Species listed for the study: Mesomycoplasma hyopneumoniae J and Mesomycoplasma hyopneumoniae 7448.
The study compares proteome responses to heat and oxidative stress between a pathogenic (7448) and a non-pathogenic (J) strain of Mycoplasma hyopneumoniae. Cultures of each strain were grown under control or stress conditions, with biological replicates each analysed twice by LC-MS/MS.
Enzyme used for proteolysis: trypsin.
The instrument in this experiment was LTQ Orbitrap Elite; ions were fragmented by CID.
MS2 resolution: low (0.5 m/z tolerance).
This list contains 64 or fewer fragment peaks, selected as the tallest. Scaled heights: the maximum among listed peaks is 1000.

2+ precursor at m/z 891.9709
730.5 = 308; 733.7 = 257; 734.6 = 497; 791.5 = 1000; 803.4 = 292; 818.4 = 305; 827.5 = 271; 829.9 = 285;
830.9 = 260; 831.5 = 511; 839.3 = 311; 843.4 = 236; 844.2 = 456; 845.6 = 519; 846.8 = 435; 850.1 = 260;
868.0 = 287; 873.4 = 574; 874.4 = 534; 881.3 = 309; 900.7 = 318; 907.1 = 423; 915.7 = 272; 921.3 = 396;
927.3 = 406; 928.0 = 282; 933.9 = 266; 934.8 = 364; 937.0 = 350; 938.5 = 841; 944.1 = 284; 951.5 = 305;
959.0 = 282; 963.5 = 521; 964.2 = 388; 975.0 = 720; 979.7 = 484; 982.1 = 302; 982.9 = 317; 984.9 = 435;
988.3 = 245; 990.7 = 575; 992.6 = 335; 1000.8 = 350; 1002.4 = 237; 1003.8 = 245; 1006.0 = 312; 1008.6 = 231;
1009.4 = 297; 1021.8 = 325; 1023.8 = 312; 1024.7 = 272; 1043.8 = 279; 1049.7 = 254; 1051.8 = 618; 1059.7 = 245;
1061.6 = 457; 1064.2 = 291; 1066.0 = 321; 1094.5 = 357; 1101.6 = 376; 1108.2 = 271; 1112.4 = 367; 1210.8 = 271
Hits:
1) GGLFDELIFGPLVDYK, 0.90
PTMs: none
Chemical formula: C86H127N17O24
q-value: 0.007
Source protein: DNA-directed RNA polymerase subunit beta' (rpoC, Q4A970)
Protein's organism: Mesomycoplasma hyopneumoniae
Observed mass: 1781.927 Da
Order not shown by the fragments: G1-L7, P11-K16
Peak annotations: 734.6 = y6, 791.5 = y7, 827.5 = b8-H2O, 845.6 = b8, 938.5 = y8, 992.6 = b9, 1049.7 = b10, 1051.8 = y9